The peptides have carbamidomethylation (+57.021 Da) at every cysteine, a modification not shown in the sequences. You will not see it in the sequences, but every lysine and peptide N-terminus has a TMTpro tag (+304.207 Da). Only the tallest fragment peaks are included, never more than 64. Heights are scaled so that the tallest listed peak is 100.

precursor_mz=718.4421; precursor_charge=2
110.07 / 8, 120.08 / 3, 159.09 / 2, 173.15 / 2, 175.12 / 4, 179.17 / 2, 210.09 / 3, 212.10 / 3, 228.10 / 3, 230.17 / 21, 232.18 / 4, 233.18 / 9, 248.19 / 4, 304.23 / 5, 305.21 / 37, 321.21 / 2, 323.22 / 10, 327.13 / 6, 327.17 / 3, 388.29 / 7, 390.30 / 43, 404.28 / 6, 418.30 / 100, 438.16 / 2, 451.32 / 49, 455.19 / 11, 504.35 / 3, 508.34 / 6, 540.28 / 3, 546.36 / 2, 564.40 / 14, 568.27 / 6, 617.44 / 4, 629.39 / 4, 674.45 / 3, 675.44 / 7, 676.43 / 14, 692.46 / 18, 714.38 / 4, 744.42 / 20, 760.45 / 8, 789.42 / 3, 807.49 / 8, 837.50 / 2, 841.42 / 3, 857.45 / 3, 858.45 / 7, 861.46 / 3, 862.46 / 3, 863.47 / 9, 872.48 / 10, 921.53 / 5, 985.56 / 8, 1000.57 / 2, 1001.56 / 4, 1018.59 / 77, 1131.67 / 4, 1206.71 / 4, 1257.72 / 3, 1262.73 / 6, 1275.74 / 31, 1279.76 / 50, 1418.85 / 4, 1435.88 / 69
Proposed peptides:
* LPNDQIK: 99%
Modified residues: only the fixed ones
Elemental formula: C52[13C]14H112N12[15N]4O18
Precursor mass error: +0.3 ppm
Explained intensity: 64%
Cleavages seen: 6 of 6
Protein: Sorting nexin-17 (SNX17, A0A9F2QA49)
Taxon: Python bivittatus
Order taken from the database: none
Fragment ions:
- 212.10: PN internal
- 305.21: cleaved tag
- 327.13: PND internal
- 390.30: a_1
- 418.30: b_1
- 451.32: y_1
- 455.19: PNDQ internal
- 564.40: y_2
- 568.27: PNDQI internal
- 629.39: b_3
- 674.45: y_3-H2O
- 675.44: y_3-NH3
- 692.46: y_3
- 744.42: b_4
- 807.49: y_4
- 872.48: b_5
- 921.53: y_5
- 985.56: b_6
- 1000.57: y_6-H2O
- 1001.56: y_6-NH3
- 1018.59: y_6
- 1435.88: precursor

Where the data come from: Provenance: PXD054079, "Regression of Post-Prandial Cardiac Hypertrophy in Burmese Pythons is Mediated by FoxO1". Sample: Python bivittatus. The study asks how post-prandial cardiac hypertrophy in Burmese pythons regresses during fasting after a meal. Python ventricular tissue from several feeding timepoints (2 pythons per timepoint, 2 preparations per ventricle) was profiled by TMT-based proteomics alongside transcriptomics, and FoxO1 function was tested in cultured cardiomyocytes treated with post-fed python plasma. Experimental condition: material: heart ventricle tissue; mixed: pooled feeding timepoints (TMT multiplex). Protein cleavage by trypsin. Analysis was carried out on Q Exactive HF-X. Note that fragments of known charge are reported as if singly charged.